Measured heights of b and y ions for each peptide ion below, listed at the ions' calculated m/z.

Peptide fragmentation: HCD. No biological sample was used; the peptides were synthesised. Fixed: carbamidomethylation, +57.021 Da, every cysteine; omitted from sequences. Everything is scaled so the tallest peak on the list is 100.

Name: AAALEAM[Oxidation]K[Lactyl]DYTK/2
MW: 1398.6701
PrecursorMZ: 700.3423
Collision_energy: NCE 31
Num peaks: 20
143.081 56 b2
147.113 15 y1
214.119 100 b3
248.160 14 y2
327.203 12 b4
411.224 16 y3
456.245 7 b5
472.723 2 y7^2
526.251 14 y4
527.282 2 b6
537.245 4 y8^2
593.787 6 y9^2
629.305 1 y10^2
674.318 1 b7
726.367 14 y5
873.402 10 y6
944.439 32 y7
1073.482 41 y8
1186.566 9 y9
1257.603 4 y10

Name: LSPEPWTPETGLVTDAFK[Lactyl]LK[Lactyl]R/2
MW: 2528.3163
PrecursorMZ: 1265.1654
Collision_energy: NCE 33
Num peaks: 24
175.119 8 y1
201.123 2 b2
298.176 3 b3
375.235 4 y2
427.219 4 b4
488.319 6 y3
688.435 4 y4
710.351 3 b6
811.398 6 b7
835.504 4 y5
859.970 7 y14^2
906.541 33 y6
910.494 4 y15^2
1021.568 8 y7
1052.060 9 y17^2
1122.615 23 y8
1165.107 2 y19^2
1221.684 17 y9
1334.768 6 y10
1391.789 16 y11
1492.837 16 y12
1621.880 5 y13
1718.932 100 y14
1819.980 16 y15

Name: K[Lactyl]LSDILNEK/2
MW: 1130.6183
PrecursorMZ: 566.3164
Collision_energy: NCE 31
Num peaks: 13
147.113 59 y1
276.155 18 y2
314.207 35 b2
390.198 32 y3
401.239 27 b3
466.258 14 y8^2
503.282 37 y4
516.266 9 b4
629.350 7 b5
731.393 18 y6
742.435 2 b6
818.425 100 y7
931.509 37 y8

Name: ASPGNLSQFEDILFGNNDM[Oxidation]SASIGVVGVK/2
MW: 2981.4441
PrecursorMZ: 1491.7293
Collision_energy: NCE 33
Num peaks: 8
147.113 23 y1
303.203 88 y3
402.271 72 y4
558.361 100 y6
671.445 41 y7
758.477 76 y8
1063.582 27 y11
1463.716 33 y15

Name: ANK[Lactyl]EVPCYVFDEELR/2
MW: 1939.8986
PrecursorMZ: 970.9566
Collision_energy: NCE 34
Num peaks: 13
175.119 56 y1
186.087 8 b2
288.203 27 y2
386.203 100 b3
417.246 11 y3
515.246 36 b4
546.288 45 y4
614.314 8 b5
661.315 8 y5
808.384 26 y6
907.452 20 y7
935.438 9 y14^2
1070.515 16 y8

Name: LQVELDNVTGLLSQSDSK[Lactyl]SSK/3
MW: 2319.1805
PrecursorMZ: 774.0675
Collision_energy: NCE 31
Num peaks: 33
147.113 11 y1
234.145 11 y2
242.150 53 b2
321.177 19 y3
341.218 15 b3
469.725 1 y8^2
470.261 8 b4
513.241 2 y9^2
521.293 12 y4
569.783 5 y10^2
583.345 13 b5
608.325 28 y5
698.372 4 b6
705.360 1 y13^2
723.352 26 y6
810.384 57 y7
812.415 24 b7
911.483 21 b8
938.443 22 y8
990.492 1 y18^2
1000.513 1 b18^2
1012.531 4 b9
1025.475 100 y9
1069.552 23 b10
1138.559 33 y10
1182.636 8 b11
1251.643 5 y11
1308.664 8 y12
1382.753 1 b13
1409.712 8 y13
1508.780 1 y14
1622.823 2 y15
1737.850 1 y16

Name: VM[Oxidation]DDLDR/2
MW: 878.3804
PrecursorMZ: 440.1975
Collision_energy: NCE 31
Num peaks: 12
175.119 40 y1
247.111 17 b2
290.146 9 y2
317.146 1 y5^2
362.138 3 b3
390.663 19 y6^2
403.230 25 y3
477.165 2 b4
518.257 24 y4
633.284 100 y5
705.276 1 b6
780.319 45 y6

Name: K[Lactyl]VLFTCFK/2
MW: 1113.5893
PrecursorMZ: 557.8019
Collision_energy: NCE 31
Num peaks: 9
147.113 42 y1
294.181 27 y2
300.192 100 b2
331.200 40 b5^2
411.215 5 b6^2
413.276 43 b3
457.744 29 y7^2
555.260 1 y4
560.344 3 b4

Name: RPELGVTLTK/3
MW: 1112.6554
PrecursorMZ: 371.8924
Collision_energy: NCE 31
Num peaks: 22
127.584 1 b2^2
147.113 100 y1
181.126 1 y3^2
192.106 1 b3^2
231.650 1 y4^2
248.160 8 y2
248.648 1 b4^2
254.161 8 b2
277.158 1 b5^2
281.184 1 y5^2
361.245 4 y3
377.216 1 b7^2
383.204 12 b3
462.292 15 y4
484.282 1 b9^2
496.288 4 b4
553.309 15 b5
561.361 2 y5
618.382 8 y6
652.378 3 b6
731.466 1 y7
753.425 1 b7

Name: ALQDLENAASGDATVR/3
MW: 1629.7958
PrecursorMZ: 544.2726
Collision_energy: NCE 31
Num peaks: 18
175.119 85 y1
185.128 19 b2
274.187 6 y2
313.187 8 b3
353.180 2 y7^2
375.235 13 y3
428.214 16 b4
446.272 38 y4
541.298 6 b5
561.299 21 y5
618.321 51 y6
670.341 8 b6
705.353 100 y7
776.390 21 y8
780.387 2 y15^2
784.384 20 b7
855.421 5 b8
961.470 2 y10

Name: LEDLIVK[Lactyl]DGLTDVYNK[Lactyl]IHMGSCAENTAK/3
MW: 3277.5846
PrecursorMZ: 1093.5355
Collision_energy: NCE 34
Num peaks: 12
147.113 10 y1
218.150 7 y2
243.134 16 b2
319.198 8 y3
358.161 100 b3
433.241 12 y4
471.245 47 b4
562.283 4 y5
584.329 17 b5
633.320 9 y6
683.397 6 b6
937.404 4 y9